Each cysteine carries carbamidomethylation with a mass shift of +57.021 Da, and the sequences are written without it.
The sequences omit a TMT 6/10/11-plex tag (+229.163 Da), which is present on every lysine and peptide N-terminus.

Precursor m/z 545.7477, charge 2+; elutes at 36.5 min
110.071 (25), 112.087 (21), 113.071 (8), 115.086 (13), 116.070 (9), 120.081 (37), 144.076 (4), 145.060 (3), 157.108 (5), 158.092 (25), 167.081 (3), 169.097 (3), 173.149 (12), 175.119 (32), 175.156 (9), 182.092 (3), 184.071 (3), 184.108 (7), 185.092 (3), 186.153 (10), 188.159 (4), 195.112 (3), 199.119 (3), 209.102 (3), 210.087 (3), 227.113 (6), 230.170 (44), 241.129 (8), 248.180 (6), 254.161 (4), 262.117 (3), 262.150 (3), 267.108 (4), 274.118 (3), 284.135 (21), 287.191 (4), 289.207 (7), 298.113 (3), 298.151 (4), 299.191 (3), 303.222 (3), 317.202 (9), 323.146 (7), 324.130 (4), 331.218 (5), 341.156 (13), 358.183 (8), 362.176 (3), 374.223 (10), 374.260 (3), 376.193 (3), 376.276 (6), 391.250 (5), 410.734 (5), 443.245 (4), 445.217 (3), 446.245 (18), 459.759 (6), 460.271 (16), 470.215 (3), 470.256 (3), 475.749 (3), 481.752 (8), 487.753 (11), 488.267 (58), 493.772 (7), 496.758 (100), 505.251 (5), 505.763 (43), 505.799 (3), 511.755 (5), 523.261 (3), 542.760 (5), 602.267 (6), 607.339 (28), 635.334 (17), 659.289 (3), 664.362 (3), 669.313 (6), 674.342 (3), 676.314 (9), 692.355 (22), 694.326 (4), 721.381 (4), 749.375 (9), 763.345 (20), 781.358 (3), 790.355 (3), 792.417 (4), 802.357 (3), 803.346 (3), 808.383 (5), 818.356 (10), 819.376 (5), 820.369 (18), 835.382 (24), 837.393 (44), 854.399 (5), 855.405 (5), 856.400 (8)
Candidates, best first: {"SGNFGGS(ph)R": "99%"}
Calculated mass: 1089.4807 Da
Matched intensity: 46%
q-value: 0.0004
From protein: Heterogeneous nuclear ribonucleoproteins A2/B1 (HNRNPA2B1, P22626)
Precursor neutral mass: 1089.481 Da
Marked peaks: immonium R-NH3 112.087; immonium F 120.081; y1-H2O 157.108; y1-NH3 158.092; y1 175.119; intact tag 230.170; int FGG 262.117; a1 289.207; b1 317.202; y4-H3PO4 358.183; b2 374.223; a3 460.271; b3-H2O 470.256; b3 488.267; p-H3PO4 2+ 496.758; y5-H3PO4 505.251; a4 607.339; b4 635.334; a5 664.362; b5-H2O 674.342; y7-H3PO4 676.314; b5 692.355; a6 721.381; b6 749.375

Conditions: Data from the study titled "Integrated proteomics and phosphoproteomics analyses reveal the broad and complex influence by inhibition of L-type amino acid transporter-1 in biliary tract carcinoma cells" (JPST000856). Source species: Homo sapiens. Recorded for this sample: strain: KKU-055; material: biliary tract cancer cells; extract: IMAC phosphopeptide enrichment. The peptides come from proteins digested with trypsin. Acquisition was done on Q Exactive.